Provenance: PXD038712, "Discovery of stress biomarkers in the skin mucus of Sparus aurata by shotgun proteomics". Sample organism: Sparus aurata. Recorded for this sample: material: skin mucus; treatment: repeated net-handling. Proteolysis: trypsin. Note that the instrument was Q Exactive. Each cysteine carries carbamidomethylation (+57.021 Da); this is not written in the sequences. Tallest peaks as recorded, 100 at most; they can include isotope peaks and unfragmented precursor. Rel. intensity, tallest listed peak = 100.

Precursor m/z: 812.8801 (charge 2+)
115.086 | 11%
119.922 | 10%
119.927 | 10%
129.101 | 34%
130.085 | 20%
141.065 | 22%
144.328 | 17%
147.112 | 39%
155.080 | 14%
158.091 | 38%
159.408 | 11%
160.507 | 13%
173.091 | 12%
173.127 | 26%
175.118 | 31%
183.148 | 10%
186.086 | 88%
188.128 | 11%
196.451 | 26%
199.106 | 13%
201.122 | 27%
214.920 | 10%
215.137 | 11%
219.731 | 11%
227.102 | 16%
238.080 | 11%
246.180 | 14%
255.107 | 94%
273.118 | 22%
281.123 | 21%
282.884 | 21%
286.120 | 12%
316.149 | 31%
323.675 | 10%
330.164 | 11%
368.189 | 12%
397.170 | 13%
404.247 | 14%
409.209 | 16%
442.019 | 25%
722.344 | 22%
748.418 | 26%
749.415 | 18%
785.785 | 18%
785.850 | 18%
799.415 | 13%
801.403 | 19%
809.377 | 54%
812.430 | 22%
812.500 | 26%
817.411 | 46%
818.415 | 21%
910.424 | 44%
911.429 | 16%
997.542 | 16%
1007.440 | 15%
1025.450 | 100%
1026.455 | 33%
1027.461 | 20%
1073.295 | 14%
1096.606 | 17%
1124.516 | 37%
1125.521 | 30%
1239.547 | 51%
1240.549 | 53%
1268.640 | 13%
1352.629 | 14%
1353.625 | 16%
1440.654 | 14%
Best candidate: NASLDVDTSGTCSAVK, probability 0.99
Chemical formula: C64H109N19O28S; Calculated mass: 1623.7410 Da; Precursor mass error: +2.8 ppm; Matched intensity: 58%; Cleavages seen: 11 of 15; From protein: Dystonin (DST, A0A671WQE1); Species: Sparus aurata; Neutral mass: 1623.746 Da; Residues whose order the peaks leave open: N1-A2, G10-C12, S13-A14
Explained peaks: 147.112 is y_1; 246.180 is y_2; 404.247 is y_4; 722.344 is y_7; 809.377 is y_8; 910.424 is y_9; 1025.450 is y_10; 1124.516 is y_11; 1239.547 is y_12; 1352.629 is y_13; 186.086 is b_2; 273.118 is b_3; 129.101 is y_1-H2O; 130.085 is y_1-NH3; 1007.440 is y_10-H2O; 255.107 is b_3-H2O; 368.189 is b_4-H2O; 158.091 is a_2; 173.127 is int(SL-CO); 201.122 is int(SL); 316.149 is int(SLD); 911.429 is y_9+i; 1026.455 is y_10+i; 1027.461 is y_10+2i; 1125.521 is y_11+i; 1240.549 is y_12+i; 1353.625 is y_13+i